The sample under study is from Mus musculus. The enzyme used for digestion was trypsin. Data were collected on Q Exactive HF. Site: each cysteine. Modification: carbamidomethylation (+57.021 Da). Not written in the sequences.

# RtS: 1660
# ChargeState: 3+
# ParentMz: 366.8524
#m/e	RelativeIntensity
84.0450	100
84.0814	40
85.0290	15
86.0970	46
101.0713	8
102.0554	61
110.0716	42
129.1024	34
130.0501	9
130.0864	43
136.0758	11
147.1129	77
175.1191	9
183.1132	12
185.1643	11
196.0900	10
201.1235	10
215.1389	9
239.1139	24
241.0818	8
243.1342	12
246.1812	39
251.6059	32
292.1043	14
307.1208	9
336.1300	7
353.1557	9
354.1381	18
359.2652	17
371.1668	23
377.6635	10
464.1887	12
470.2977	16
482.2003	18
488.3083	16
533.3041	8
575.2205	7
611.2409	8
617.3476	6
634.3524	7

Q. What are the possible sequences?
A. HTDQEELVK
Confidence: 99%

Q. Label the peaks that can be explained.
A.
- E-H2O immonium, 84.05
- K-NH3 immonium, 84.08
- L/I immonium, 86.10
- Q immonium, 101.07
- E immonium, 102.06
- H immonium, 110.07
- y1-H2O, 129.10
- y1-NH3, 130.09
- y1, 147.11
- internal-EL-CO, 215.14
- b2, 239.11
- internal-EL, 243.13
- y2, 246.18
- b3-H2O, 336.13
- b3, 354.14
- y3, 359.27
- b4-H2O, 464.19
- y4-H2O, 470.30
- b4, 482.20
- y4, 488.31
- b5, 611.24
- y5, 617.35

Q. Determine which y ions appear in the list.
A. y1, y2, y3, y4 and y5.

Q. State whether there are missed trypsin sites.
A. The peptide contains none.

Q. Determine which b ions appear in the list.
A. b2, b3, b4 and b5.

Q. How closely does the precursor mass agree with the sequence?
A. Error in ppm: +0.1 (calculated m/z 366.8524).